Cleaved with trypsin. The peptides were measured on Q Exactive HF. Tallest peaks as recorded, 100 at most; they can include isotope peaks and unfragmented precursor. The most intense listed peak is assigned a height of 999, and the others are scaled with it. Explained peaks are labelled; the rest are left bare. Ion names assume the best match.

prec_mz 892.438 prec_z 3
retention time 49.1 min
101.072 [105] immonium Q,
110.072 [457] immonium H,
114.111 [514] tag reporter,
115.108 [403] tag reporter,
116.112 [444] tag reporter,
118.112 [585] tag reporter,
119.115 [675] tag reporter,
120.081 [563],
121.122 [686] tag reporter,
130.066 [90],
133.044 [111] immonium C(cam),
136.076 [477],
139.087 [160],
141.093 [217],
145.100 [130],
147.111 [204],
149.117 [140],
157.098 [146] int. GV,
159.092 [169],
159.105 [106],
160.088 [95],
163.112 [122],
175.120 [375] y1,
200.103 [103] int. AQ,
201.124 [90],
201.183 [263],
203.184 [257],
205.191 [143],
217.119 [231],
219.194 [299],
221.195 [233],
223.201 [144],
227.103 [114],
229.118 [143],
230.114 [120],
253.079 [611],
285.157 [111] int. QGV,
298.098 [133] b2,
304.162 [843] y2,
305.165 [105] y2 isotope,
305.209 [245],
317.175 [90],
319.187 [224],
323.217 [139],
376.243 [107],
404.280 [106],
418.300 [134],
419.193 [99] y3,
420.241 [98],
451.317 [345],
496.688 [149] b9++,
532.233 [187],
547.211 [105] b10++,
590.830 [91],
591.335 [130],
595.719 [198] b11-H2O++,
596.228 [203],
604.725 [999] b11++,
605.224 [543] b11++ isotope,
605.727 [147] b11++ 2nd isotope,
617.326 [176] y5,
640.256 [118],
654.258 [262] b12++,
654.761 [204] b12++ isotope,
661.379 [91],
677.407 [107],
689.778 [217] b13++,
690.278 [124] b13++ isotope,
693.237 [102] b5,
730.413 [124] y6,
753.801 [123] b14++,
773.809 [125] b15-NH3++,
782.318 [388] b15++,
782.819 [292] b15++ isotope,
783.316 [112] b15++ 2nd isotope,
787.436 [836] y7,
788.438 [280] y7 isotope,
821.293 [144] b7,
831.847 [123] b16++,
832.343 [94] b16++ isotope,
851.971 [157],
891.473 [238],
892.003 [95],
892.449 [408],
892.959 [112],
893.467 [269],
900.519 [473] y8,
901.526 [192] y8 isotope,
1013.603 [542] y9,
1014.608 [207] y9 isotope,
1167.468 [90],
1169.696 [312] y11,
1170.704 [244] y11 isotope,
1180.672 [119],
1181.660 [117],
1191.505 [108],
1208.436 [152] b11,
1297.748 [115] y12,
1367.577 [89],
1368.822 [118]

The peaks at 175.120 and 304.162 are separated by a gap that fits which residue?
The step is 129.042; glutamate (E) has residue mass 129.043 and matches it.

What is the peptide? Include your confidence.
HC(cam)HEEGAGNTDVAQGVLLGLVVDER - high

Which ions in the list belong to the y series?
y1, y2, y3, y5, y6, y7, y8, y9, y11 and y12.

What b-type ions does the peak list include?
b2, b5, b7, b9, b10, b11, b12, b13, b14, b15 and b16.

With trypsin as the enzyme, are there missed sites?
No missed sites.

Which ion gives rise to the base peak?
Ion b11++ is the peak at m/z 604.725: the first 11 residues (HCHEEGAGNTD), charge 2+.